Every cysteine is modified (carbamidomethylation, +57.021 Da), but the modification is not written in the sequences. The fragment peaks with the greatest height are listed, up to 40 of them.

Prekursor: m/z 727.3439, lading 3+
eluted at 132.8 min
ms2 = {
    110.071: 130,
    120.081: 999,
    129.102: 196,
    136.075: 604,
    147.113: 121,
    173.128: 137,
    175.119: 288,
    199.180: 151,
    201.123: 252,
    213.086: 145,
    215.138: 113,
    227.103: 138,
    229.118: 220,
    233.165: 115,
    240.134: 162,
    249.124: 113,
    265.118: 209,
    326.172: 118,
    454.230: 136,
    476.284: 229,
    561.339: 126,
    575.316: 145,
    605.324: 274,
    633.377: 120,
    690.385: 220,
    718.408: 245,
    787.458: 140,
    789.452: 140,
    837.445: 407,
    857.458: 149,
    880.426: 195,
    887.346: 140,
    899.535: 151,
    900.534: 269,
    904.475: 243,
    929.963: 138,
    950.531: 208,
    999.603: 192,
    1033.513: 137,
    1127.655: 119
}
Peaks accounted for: 175.119 (y1) | 476.284 (y4) | 605.324 (y5) | 718.408 (y6) | 789.452 (y7) | 904.475 (y8) | 1033.513 (y9) | 229.118 (b2) | 201.123 (a2) | 120.081 (Imm-F)
Putative IDs:
1) VELDADEDIFEDALETISR, very high, 99%
Formula: C93H146N22O38
Calculated monoisotopic mass: 2179.0168 Da
Intensity explained: 36%
Cleavages seen: 8 of 18
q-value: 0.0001
Protein: Tetratricopeptide repeat protein 39B (Ttc39b, Q8BYY4)
Organism: Mus musculus
Observed mass: 2179.010 Da

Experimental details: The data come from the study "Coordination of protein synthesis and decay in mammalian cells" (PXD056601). Origin (species): Mus musculus. Digestion: trypsin. Peptides were fragmented with HCD and the spectra were recorded on Orbitrap Exploris 480.